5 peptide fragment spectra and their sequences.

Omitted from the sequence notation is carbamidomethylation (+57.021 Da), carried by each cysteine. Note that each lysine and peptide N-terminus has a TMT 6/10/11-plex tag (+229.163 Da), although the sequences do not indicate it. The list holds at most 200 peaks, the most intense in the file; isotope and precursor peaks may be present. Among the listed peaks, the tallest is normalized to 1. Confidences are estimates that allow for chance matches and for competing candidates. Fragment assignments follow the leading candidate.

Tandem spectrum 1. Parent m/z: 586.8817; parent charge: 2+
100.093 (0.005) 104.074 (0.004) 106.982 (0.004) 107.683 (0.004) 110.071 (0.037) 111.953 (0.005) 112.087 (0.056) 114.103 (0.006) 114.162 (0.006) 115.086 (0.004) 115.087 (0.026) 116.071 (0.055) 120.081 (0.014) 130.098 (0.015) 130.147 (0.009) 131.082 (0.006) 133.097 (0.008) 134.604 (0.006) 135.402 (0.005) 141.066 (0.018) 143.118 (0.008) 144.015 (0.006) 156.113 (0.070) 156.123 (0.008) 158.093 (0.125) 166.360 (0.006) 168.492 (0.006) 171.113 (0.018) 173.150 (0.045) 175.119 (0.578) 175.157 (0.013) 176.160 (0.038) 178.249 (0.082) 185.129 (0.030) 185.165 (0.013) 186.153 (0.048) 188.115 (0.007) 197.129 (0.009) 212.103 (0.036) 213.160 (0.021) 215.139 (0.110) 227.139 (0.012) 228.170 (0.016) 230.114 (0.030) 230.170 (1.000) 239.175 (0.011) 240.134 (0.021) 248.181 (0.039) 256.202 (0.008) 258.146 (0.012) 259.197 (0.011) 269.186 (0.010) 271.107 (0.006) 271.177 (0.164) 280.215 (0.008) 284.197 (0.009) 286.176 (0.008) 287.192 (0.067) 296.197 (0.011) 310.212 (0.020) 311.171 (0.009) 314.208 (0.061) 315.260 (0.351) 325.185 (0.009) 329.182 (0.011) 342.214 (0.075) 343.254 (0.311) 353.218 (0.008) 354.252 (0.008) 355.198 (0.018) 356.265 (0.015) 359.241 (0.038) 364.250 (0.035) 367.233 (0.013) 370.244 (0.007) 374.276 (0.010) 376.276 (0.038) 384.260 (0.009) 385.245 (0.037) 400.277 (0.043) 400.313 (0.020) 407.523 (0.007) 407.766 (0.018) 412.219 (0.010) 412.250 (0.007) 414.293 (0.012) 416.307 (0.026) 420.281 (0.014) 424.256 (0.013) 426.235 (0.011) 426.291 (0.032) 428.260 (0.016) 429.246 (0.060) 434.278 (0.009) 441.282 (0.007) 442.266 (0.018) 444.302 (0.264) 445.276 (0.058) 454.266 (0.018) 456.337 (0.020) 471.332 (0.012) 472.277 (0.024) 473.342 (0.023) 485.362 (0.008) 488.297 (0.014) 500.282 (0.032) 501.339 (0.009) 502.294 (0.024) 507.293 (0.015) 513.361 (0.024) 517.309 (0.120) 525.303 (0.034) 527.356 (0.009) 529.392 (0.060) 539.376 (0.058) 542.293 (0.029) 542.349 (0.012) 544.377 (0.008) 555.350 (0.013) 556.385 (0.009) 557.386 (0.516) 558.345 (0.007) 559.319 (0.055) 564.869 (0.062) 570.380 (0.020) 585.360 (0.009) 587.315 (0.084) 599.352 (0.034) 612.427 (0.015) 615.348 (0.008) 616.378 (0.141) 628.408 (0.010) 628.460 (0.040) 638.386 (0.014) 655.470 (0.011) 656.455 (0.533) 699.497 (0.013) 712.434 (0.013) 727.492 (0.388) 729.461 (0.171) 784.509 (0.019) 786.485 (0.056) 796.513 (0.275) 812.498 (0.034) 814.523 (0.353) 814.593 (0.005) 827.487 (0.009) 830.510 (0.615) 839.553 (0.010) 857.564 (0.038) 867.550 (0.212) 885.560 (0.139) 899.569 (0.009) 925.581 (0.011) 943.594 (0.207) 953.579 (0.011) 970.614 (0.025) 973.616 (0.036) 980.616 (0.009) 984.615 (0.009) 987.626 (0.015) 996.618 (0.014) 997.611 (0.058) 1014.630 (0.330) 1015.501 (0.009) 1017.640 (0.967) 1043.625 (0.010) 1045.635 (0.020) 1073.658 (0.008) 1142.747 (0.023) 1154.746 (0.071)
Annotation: y1 +R (175.12), y3 +AL (359.24), y5 +AS (517.31), y6 +V (616.38), y7 +L (729.46), y8 +T (830.51), b1 +I (343.25), b2 +T (444.30), b3 +L (557.39), b4 +V (656.46), b5 +A (727.49), b6 +S (814.52), b7 +A (885.56), y1-NH3 (158.09), y2-NH3 (271.18), y3-NH3 (342.21), y4-H2O (428.26), y4-NH3 (429.25), y5-NH3 (500.28), y6-NH3 (599.35), y7-NH3 (712.43), y8-H2O (812.50), b2-H2O (426.29), b3-H2O (539.38), b6-H2O (796.51), b7-H2O (867.55), a1 (315.26), a2 (416.31), a3 (529.39), a4 (628.46), a5 (699.50), a7 (857.56), internal-VA-CO (143.12), internal-VA (171.11), internal-AL (185.13), internal-LV-CO (185.17), internal-TL-H2O (197.13), internal-ASA-H2O (212.10), internal-LV (213.16), internal-TL (215.14), internal-ASA (230.11), internal-VAS-H2O (240.13), internal-VAS (258.15), internal-LVA (284.20), internal-TLV-H2O (296.20), internal-TLV (314.21), internal-VASA (329.18), internal-TLVA (385.25), immonium R-NH3 (112.09), whole tag (230.17), tag reporter (130.15)
Interpretation: ITLVASALR [99%]
Modified residues: only the fixed ones

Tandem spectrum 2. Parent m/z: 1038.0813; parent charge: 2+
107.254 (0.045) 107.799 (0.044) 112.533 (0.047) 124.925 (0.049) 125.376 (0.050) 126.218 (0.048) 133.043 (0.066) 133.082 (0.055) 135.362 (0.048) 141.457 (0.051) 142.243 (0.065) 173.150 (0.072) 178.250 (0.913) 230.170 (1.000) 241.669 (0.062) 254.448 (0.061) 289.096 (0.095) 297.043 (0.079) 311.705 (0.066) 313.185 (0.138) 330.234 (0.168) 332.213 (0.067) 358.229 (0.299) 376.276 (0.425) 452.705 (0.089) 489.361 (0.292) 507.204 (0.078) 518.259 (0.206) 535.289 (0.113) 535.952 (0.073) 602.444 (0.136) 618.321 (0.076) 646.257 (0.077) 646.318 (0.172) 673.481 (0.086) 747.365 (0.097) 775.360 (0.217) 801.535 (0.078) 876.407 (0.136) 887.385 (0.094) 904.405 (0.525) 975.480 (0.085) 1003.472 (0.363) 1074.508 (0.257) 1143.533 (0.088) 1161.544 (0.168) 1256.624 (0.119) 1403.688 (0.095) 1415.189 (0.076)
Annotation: y1 +K (376.28), y2 +L (489.36), y3 +I (602.44), y4 +A (673.48), y5 +Q (801.54), b1 +Q (358.23), b2 +C (518.26), b3 +Q (646.32), b4 +E (775.36), b5 +E (904.41), b6 +V (1003.47), b7 +A (1074.51), b8 +S (1161.54), b5-NH3 (887.39), b8-H2O (1143.53), b9-H2O (1256.62), a1 (330.23), a3 (618.32), a4 (747.37), a5 (876.41), a6 (975.48), internal-CQ (289.10), internal-LQA (313.19), immonium C(cam) (133.04), whole tag (230.17)
Interpretation: QCQEEVASLQAILK [99%]
Modified residues: only the fixed ones

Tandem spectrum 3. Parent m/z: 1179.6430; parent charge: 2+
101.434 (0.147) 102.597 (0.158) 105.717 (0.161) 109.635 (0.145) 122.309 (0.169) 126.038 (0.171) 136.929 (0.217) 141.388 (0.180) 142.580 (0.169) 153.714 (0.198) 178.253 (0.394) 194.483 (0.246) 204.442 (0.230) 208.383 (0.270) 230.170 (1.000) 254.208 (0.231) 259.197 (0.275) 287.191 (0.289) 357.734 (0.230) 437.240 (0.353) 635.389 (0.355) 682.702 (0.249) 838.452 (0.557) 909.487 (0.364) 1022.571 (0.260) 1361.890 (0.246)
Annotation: y4 (635.39), b1 +G (287.19), b6 (838.45), b7 +A (909.49), b8 +I (1022.57), a1 (259.20), internal-PPIE (437.24), whole tag (230.17)
Interpretation: GPPIEDAIASSDVLETASK [90%]
Modified residues: only the fixed ones

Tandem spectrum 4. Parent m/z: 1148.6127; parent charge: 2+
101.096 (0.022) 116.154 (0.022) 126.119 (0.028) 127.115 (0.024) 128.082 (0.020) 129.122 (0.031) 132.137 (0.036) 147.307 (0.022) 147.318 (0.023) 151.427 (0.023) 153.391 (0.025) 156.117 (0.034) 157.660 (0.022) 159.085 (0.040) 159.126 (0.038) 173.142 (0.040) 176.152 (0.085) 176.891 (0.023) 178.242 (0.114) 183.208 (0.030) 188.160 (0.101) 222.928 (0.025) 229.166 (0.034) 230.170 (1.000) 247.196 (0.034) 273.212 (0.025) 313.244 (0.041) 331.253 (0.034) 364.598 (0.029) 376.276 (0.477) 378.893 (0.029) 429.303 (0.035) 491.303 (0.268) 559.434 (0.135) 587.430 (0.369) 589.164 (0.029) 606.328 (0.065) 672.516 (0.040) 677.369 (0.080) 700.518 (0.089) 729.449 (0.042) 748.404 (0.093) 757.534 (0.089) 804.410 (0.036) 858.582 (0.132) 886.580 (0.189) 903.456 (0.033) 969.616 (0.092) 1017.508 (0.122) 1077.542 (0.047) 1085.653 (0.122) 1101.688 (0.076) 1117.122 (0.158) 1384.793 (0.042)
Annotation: y1 +K (376.28), y2 +D (491.30), y3 +D (606.33), y4 +A (677.37), y5 +A (748.40), y8 +NNT (1077.54), b1 +K (587.43), b2 +L (700.52), b3 +G (757.53), b4 +E (886.58), b5-CH4SO (969.62), a1 (559.43), a2 (672.52), a4 (858.58), whole tag (230.17), tag reporter (126.12)
Interpretation: KLGEM[Oxidation]WNNTAADDK [99%]
Modified residues: oxidation on M5

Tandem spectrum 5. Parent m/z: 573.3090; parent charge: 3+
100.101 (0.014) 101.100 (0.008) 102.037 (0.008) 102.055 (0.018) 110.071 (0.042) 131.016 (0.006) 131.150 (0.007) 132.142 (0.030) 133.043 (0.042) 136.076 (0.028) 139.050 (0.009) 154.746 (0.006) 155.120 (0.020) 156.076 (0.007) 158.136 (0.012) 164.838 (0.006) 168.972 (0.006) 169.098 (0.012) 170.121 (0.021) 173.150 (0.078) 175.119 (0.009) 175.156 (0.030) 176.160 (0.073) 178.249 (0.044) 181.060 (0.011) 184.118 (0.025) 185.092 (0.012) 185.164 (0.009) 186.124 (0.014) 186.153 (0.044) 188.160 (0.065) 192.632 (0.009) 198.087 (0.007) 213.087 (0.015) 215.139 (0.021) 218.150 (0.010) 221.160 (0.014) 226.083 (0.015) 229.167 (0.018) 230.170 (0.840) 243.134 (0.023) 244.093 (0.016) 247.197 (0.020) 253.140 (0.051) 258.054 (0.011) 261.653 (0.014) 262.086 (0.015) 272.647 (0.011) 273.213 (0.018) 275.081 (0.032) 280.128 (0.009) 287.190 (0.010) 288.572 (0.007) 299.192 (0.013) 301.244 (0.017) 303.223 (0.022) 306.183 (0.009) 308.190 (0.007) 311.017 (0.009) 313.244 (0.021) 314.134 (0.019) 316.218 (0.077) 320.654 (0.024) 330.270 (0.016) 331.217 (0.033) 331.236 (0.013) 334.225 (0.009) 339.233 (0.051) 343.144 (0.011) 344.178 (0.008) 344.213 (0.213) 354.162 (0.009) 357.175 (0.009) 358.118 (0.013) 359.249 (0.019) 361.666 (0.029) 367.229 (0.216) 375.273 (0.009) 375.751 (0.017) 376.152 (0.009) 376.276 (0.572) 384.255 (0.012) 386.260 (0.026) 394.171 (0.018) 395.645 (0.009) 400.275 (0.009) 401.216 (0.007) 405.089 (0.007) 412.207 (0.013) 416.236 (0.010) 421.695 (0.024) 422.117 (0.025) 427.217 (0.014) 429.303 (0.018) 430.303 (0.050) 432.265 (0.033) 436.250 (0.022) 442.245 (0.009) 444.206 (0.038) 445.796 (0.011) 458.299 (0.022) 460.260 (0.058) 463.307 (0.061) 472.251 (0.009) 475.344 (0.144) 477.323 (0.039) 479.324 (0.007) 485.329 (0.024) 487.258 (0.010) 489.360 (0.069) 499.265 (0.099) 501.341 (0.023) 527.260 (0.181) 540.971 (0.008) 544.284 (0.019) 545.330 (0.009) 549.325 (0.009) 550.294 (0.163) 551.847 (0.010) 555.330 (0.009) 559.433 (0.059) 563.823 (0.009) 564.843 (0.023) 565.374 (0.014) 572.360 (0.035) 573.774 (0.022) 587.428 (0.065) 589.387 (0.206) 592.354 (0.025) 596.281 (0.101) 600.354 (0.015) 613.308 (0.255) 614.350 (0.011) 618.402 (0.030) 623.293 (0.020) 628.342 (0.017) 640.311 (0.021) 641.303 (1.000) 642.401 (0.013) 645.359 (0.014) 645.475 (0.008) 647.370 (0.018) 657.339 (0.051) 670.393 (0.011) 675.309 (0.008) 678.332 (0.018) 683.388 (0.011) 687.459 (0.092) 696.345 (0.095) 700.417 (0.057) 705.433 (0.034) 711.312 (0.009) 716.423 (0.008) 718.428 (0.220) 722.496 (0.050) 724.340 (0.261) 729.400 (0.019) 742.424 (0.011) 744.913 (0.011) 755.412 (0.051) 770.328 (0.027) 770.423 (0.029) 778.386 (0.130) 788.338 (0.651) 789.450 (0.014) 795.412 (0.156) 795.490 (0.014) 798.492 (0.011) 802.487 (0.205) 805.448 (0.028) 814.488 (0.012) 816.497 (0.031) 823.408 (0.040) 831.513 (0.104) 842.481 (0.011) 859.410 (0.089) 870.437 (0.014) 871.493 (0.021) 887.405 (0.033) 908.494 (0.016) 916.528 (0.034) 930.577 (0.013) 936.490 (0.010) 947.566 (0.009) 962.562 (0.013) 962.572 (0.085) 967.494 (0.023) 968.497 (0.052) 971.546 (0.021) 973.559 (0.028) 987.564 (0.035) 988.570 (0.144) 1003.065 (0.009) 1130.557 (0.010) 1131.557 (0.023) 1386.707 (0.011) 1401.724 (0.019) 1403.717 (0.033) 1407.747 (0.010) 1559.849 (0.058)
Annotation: y1 +K (376.28), y2 +V (475.34), y3 +N (589.39), y4 +E (718.43), y5 +L (831.51), y6 +V (930.58), b1 +H (367.23), b1²⁺ (184.12), b2 +C (527.26), b3 +N (641.30), b4 +M[Oxidation] (788.34), b5 +V (887.41), b5²⁺ (444.21), y1-NH3 (359.25), y4-H2O (700.42), y5-NH3 (814.49), b3-H2O (623.29), b4-CH4SO (724.34), b4-H2O (770.33), b5-CH4SO (823.41), b6-CH4SO (936.49), a1 (339.23), a2 (499.27), a3 (613.31), a5 (859.41), internal-LE-CO (215.14), internal-EN-H2O (226.08), internal-LE (243.13), internal-EN (244.09), internal-NM[Oxidation] (262.09), internal-CN (275.08), internal-LEN (357.18), internal-CNM[Oxidation] (422.12), immonium E (102.06), immonium H (110.07), immonium C(cam) (133.04), whole tag (230.17), tag reporter (131.15)
Interpretation: HCNM[Oxidation]VLENVK [99%]
Modified residues: oxidation on M4

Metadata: Material from Homo sapiens was analysed. Secretomes dried, processed by SP3, digested with trypsin/LysC, TMT-labelled, pooled, high-pH reversed-phase fractionated into 8 fractions; nanoLC C18 50 cm, DDA on Q Exactive Plus or Orbitrap Fusion Lumos. enzyme=trypsin.